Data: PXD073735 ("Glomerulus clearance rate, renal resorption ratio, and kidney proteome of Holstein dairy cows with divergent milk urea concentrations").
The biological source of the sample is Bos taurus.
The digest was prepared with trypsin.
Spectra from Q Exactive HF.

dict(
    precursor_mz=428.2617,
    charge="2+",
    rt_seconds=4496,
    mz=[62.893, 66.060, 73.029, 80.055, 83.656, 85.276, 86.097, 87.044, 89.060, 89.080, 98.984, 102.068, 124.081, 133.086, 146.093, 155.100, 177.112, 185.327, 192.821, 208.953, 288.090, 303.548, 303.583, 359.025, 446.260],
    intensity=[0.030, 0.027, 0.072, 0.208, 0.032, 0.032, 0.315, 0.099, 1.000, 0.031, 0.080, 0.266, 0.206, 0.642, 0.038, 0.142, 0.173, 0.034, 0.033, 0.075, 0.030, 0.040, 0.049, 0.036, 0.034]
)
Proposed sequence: RRPTTPK [tentative]
Peak labels:
446.260	y4+